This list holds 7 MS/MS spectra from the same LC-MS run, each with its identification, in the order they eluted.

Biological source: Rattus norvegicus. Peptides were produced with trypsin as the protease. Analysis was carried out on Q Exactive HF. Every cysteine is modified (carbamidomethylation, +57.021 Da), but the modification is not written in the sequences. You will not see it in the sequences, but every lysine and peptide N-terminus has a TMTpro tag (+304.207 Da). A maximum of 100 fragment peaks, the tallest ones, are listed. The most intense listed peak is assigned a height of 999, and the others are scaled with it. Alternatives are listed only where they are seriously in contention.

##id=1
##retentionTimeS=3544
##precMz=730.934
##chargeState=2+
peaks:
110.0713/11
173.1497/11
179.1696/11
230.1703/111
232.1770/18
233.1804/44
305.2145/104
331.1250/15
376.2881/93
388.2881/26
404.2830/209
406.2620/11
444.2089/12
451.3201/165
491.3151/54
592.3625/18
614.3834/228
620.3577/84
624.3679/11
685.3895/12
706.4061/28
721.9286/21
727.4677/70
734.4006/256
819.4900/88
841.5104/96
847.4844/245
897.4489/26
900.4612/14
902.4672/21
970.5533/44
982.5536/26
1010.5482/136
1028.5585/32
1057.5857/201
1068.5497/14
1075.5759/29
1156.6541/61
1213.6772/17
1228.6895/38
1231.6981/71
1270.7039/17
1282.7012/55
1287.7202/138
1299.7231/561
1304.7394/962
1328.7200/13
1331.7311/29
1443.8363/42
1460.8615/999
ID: VSENIYK [99%]
Theoretical neutral mass: 1459.8532 Da; Cleavages seen: 6 of 6; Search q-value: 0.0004; Order not fixed by the main ion series: none
Explained peaks: tag ion 305.2145 | int SEN 331.1250 | a1+ 376.2881 | b1+ 404.2830 | int SENI 444.2089 | y1+ 451.3201 | b2+ 491.3151 | a3+ 592.3625 | y2+ 614.3834 | b3+ 620.3577 | a4+ 706.4061 | precursor-H2O++ 721.9286 | y3+ 727.4677 | b4+ 734.4006 | a5+ 819.4900 | y4+ 841.5104 | b5+ 847.4844 | y5+ 970.5533 | a6+ 982.5536 | b6+ 1010.5482 | y6+ 1057.5857 | precursor+ 1460.8615

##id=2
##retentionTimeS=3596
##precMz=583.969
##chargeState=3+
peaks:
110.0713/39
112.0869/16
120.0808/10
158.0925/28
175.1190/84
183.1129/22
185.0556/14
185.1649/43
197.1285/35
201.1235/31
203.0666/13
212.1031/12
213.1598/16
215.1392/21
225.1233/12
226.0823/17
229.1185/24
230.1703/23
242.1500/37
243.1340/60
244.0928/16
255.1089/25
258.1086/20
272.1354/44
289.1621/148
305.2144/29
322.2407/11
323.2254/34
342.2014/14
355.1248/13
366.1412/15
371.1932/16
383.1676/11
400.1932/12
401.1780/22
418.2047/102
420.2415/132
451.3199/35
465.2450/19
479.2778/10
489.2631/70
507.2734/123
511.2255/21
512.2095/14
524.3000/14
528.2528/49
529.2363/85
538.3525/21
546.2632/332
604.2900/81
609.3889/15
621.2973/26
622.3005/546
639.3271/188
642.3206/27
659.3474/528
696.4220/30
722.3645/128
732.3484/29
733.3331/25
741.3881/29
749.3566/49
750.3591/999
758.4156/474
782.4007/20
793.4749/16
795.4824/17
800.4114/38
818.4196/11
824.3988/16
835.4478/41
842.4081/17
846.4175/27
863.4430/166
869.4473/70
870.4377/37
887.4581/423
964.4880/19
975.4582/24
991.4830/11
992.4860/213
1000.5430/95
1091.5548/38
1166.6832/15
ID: DSDQLEVIQENR [99%]
Theoretical neutral mass: 1748.8865 Da; Cleavages seen: 11 of 11; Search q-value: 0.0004; Order not fixed by the main ion series: none
Explained peaks: imm(R-NH3) 112.0869 | y1-NH3+ 158.0925 | y1+ 175.1190 | int SD-H2O 185.0556 | int VI-CO 185.1649 | int EV-CO 201.1235 | int SD 203.0666 | int VI 213.1598 | int LE-CO 215.1392 | int LE-H2O 225.1233 | int EV 229.1185 | int QL 242.1500 | int LE 243.1340 | int DQ 244.0928 | int QE 258.1086 | y2-NH3+ 272.1354 | y2+ 289.1621 | tag ion 305.2144 | int LEV 342.2014 | int QLE 371.1932 | y3-H2O+ 400.1932 | y3-NH3+ 401.1780 | y3+ 418.2047 | b1+ 420.2415 | a2+ 479.2778 | b2-H2O+ 489.2631 | b2+ 507.2734 | y4-H2O+ 528.2528 | y4-NH3+ 529.2363 | y4+ 546.2632 | b3-H2O+ 604.2900 | b3+ 622.3005 | y5-NH3+ 642.3206 | y5+ 659.3474 | a4+ 722.3645 | b4-H2O+ 732.3484 | b4-NH3+ 733.3331 | y6-NH3+ 741.3881 | b4+ 750.3591 | y6+ 758.4156 | a5+ 835.4478 | b5-NH3+ 846.4175 | b5+ 863.4430 | y7-H2O+ 869.4473 | y7-NH3+ 870.4377 | y7+ 887.4581 | a6+ 964.4880 | b6-NH3+ 975.4582 | b6+ 992.4860 | y8+ 1000.5430 | b7+ 1091.5548

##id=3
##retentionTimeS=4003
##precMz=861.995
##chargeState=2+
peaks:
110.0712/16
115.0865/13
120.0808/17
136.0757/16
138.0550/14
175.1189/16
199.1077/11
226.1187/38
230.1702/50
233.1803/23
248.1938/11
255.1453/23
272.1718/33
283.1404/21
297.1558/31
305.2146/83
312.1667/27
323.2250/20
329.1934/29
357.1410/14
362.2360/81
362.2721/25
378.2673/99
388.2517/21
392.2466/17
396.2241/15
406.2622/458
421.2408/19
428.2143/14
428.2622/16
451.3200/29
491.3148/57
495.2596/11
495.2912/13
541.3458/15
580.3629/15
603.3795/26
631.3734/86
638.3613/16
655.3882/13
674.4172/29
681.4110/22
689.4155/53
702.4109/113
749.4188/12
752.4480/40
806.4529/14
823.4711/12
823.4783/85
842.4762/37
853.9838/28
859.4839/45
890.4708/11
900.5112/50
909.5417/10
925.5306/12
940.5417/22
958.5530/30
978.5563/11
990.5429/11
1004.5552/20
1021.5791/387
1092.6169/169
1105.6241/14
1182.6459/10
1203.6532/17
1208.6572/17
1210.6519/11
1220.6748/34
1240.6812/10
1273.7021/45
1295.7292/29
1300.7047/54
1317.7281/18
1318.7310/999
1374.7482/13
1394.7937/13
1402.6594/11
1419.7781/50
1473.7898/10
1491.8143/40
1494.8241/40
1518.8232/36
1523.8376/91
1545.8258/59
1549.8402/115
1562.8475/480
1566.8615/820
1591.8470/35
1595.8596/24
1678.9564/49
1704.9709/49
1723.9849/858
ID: TPQAPTPANLVGPR [99%]
Theoretical neutral mass: 1721.9749 Da; Cleavages seen: 11 of 13; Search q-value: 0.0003; Order not fixed by the main ion series: P5-T6, P7-A8
Explained peaks: y1+ 175.1189 | y2-NH3+ 255.1453 | y2+ 272.1718 | int PAN 283.1404 | int PQA 297.1558 | tag ion 305.2146 | y3-NH3+ 312.1667 | y3+ 329.1934 | a1+ 378.2673 | int PANL 396.2241 | b1+ 406.2622 | y4+ 428.2622 | int PQAPT 495.2596 | int PANLV 495.2912 | y5+ 541.3458 | a3+ 603.3795 | b3+ 631.3734 | y6-NH3+ 638.3613 | y6+ 655.3882 | a4+ 674.4172 | b4+ 702.4109 | y8-NH3+ 806.4529 | y8+ 823.4783 | b6+ 900.5112 | y10-NH3+ 1004.5552 | y10+ 1021.5791 | y11+ 1092.6169 | b9+ 1182.6459 | y12-NH3+ 1203.6532 | y12+ 1220.6748 | b10+ 1295.7292 | y13-NH3+ 1300.7047 | y13+ 1317.7281 | b11+ 1394.7937

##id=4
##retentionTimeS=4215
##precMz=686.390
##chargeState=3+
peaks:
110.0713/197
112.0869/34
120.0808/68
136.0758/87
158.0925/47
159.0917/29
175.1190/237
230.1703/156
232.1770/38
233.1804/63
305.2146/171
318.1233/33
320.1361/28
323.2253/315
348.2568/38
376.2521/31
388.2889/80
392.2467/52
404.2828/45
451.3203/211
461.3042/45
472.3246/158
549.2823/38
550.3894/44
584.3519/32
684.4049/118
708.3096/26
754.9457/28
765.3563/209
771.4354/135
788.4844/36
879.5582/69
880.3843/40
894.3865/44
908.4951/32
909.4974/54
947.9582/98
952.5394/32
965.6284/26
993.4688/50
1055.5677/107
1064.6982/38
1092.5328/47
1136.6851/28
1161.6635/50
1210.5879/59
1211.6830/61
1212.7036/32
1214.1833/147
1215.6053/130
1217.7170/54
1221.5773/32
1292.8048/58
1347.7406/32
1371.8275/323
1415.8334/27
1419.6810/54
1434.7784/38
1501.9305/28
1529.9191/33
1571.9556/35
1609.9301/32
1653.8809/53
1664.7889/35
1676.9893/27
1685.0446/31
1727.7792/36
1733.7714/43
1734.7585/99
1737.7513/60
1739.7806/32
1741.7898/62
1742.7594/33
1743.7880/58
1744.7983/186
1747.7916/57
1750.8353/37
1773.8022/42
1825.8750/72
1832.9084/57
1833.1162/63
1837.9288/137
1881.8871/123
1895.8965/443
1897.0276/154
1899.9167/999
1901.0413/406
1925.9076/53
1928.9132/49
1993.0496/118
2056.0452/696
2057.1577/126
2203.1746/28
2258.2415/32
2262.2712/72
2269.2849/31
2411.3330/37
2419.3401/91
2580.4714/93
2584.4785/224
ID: VKEVLDSETLCR [90%]
Theoretical neutral mass: 2056.1484 Da; Cleavages seen: 9 of 11; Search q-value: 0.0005; Order not fixed by the main ion series: S7-E8, L10-C11
Explained peaks: imm(R-NH3) 112.0869 | y1-NH3+ 158.0925 | y1+ 175.1190 | tag ion 305.2146 | y2-NH3+ 318.1233 | b1+ 404.2828 | y4+ 549.2823 | b8++ 754.9457 | y6+ 765.3563 | y7+ 880.3843 | b3+ 965.6284 | y8+ 993.4688 | b4+ 1064.6982 | y9+ 1092.5328 | y10+ 1221.5773 | b6+ 1292.8048 | b9+ 1609.9301 | y11+ 1653.8809 | precursor+ 2057.1577

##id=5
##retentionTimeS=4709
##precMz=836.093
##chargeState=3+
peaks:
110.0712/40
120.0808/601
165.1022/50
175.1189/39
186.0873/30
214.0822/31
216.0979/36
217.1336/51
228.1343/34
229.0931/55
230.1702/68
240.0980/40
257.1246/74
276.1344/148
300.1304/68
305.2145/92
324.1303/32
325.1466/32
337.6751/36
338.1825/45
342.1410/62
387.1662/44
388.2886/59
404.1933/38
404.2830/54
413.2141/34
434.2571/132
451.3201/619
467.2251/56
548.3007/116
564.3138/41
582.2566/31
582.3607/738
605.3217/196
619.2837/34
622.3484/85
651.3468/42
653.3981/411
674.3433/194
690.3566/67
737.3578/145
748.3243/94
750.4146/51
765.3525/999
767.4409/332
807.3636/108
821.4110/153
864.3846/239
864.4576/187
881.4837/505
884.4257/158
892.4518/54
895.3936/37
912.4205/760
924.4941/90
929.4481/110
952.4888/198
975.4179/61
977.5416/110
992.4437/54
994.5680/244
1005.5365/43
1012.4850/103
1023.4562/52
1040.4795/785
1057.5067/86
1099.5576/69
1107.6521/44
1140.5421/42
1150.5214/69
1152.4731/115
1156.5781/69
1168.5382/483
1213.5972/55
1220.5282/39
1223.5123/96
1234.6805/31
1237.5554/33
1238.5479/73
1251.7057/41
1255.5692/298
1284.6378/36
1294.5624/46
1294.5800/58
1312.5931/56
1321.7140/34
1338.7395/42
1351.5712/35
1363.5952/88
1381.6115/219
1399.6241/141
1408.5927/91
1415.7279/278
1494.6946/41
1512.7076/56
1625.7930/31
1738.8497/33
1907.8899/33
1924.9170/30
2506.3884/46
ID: ENGCFQQSGSLLNNAMK [99%]
Theoretical neutral mass: 2505.2601 Da; Cleavages seen: 16 of 16; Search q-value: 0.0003; Order not fixed by the main ion series: none
Explained peaks: imm(F) 120.0808 | int NA 186.0873 | int QS 216.0979 | int LN 228.1343 | int NN 229.0931 | int QQ 257.1246 | int FQ 276.1344 | int NNA 300.1304 | tag ion 305.2145 | int FQQ 404.1933 | int LNNA 413.2141 | b1+ 434.2571 | y1+ 451.3201 | b2+ 548.3007 | y2+ 582.3607 | b3+ 605.3217 | y3+ 653.3981 | a4+ 737.3578 | b4-NH3+ 748.3243 | y4-NH3+ 750.4146 | b4+ 765.3525 | y4+ 767.4409 | y5-NH3+ 864.4576 | y5+ 881.4837 | a5+ 884.4257 | b5-NH3+ 895.3936 | b5+ 912.4205 | y6-NH3+ 977.5416 | y6+ 994.5680 | a6+ 1012.4850 | b6-NH3+ 1023.4562 | b6+ 1040.4795 | y7+ 1107.6521 | a7+ 1140.5421 | b7-H2O+ 1150.5214 | b7+ 1168.5382 | y9-NH3+ 1234.6805 | b8-H2O+ 1237.5554 | b8-NH3+ 1238.5479 | y9+ 1251.7057 | b8+ 1255.5692 | b9-H2O+ 1294.5800 | b9+ 1312.5931 | y10-NH3+ 1321.7140 | y10+ 1338.7395 | b10-H2O+ 1381.6115 | b10+ 1399.6241 | b11-H2O+ 1494.6946 | b11+ 1512.7076 | b12+ 1625.7930 | b15-NH3+ 1907.8899 | b15+ 1924.9170

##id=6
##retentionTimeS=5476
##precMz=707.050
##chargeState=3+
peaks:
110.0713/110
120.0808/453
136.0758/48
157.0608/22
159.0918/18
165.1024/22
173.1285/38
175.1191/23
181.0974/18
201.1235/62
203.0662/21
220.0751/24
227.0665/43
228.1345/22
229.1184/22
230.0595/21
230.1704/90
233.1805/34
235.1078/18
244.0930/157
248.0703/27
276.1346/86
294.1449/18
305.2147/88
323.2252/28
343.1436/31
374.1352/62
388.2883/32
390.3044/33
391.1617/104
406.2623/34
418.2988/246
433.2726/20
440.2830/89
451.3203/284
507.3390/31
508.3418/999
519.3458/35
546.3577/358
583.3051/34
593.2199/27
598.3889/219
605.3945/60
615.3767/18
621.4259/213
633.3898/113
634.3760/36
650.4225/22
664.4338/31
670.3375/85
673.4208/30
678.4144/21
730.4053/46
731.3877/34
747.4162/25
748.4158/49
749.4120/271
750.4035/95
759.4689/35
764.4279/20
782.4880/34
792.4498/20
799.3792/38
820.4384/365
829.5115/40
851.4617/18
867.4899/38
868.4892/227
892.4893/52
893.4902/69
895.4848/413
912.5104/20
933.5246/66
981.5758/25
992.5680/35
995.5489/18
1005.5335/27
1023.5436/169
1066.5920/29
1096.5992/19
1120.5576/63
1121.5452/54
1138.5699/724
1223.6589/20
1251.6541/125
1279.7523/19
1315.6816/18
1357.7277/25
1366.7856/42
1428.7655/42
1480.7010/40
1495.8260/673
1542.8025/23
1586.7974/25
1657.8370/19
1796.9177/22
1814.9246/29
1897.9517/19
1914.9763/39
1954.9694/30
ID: LQSDFQDLCSIGK [99%]
Theoretical neutral mass: 2118.1276 Da; Cleavages seen: 11 of 12; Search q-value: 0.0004; Order not fixed by the main ion series: C9-S10
Explained peaks: imm(F) 120.0808 | int SI-CO 173.1285 | int SI 201.1235 | int SD 203.0662 | int CS-CO 220.0751 | int DL 229.1184 | int CS-H2O 230.0595 | int QD 244.0930 | int CS 248.0703 | int FQ 276.1346 | tag ion 305.2147 | a1+ 390.3044 | int DFQ 391.1617 | b1+ 418.2988 | y1+ 451.3203 | y2+ 508.3418 | b2+ 546.3577 | a3+ 605.3945 | b3-H2O+ 615.3767 | y3+ 621.4259 | b3+ 633.3898 | b4-H2O+ 730.4053 | b4-NH3+ 731.3877 | b4+ 748.4158 | y5-NH3+ 851.4617 | a5+ 867.4899 | y5+ 868.4892 | b5+ 895.4848 | y6+ 981.5758 | a6+ 995.5489 | b6-H2O+ 1005.5335 | b6+ 1023.5436 | y7+ 1096.5992 | b7-H2O+ 1120.5576 | b7-NH3+ 1121.5452 | b7+ 1138.5699 | a8+ 1223.6589 | b8+ 1251.6541 | b10-H2O+ 1480.7010

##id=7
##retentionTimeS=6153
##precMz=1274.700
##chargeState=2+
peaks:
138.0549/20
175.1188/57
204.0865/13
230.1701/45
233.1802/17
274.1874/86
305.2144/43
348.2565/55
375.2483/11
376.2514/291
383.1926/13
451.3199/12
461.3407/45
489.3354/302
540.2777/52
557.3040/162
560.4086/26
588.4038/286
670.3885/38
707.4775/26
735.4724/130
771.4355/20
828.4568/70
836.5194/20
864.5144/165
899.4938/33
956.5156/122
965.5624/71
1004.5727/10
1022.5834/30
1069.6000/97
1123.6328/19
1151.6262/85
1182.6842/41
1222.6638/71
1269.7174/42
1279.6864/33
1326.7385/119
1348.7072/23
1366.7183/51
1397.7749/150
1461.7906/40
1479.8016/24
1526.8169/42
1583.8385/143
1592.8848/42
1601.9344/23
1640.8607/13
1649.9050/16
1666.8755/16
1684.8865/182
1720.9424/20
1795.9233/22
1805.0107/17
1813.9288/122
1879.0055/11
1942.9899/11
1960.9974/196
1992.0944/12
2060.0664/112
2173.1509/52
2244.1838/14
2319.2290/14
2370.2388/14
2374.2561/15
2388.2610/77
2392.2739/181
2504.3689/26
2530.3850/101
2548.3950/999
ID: AIVFETGEAGSILGAGTLPGEVR [99%]
Theoretical neutral mass: 2547.3869 Da; Cleavages seen: 20 of 22; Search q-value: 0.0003; Order not fixed by the main ion series: P19-E21
Explained peaks: y1+ 175.1188 | y2+ 274.1874 | tag ion 305.2144 | a1+ 348.2565 | b1+ 376.2514 | int PGEV 383.1926 | a2+ 461.3407 | b2+ 489.3354 | y5-NH3+ 540.2777 | y5+ 557.3040 | a3+ 560.4086 | b3+ 588.4038 | y6+ 670.3885 | a4+ 707.4775 | b4+ 735.4724 | y7+ 771.4355 | y8+ 828.4568 | a5+ 836.5194 | b5+ 864.5144 | y9+ 899.4938 | y10+ 956.5156 | b6+ 965.5624 | b7-H2O+ 1004.5727 | b7+ 1022.5834 | y11+ 1069.6000 | a8+ 1123.6328 | b8+ 1151.6262 | y12+ 1182.6842 | b9+ 1222.6638 | y13+ 1269.7174 | b10+ 1279.6864 | y14+ 1326.7385 | b11-H2O+ 1348.7072 | b11+ 1366.7183 | y15+ 1397.7749 | b12-H2O+ 1461.7906 | b12+ 1479.8016 | y16+ 1526.8169 | y17+ 1583.8385 | b13+ 1592.8848 | b14+ 1649.9050 | y18-H2O+ 1666.8755 | y18+ 1684.8865 | b15+ 1720.9424 | y19-H2O+ 1795.9233 | y19+ 1813.9288 | b17+ 1879.0055 | y20-H2O+ 1942.9899 | y20+ 1960.9974 | b18+ 1992.0944 | y21+ 2060.0664 | y22+ 2173.1509 | precursor+ 2548.3950